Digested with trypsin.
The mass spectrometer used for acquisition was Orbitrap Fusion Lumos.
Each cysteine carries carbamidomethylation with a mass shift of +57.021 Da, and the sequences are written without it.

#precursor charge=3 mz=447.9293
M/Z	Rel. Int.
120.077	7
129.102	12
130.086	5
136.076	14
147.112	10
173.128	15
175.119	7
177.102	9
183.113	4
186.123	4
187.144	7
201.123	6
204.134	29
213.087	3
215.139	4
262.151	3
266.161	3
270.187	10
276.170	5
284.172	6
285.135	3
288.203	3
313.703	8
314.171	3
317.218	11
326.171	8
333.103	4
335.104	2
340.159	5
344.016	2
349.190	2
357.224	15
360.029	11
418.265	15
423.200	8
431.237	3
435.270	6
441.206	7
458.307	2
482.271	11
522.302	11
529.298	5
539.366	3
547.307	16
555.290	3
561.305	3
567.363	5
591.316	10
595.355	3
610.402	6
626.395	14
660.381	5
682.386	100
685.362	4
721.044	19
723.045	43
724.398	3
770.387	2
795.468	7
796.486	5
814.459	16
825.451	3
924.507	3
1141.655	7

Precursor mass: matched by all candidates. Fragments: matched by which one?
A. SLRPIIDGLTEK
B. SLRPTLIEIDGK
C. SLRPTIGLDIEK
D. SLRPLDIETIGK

Option: D; peptide: SLRPLDIETIGK.

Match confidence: high
Fragment assignments: 147.112 (y1), 204.134 (y2), 317.218 (y3), 418.265 (y4), 547.307 (y5), 1141.655 (y10), 201.123 (b2), 357.224 (b3), 567.363 (b5), 682.386 (b6), 795.468 (b7), 924.507 (b8), 129.102 (y1-H2O), 130.086 (y1-NH3), 186.123 (y2-H2O), 529.298 (y5-H2O), 183.113 (b2-H2O), 173.128 (a2), 539.366 (a5), 187.144 (int. TI-CO), 215.139 (int. TI), 326.171 (int. PLD), 482.271 (int. RPLD)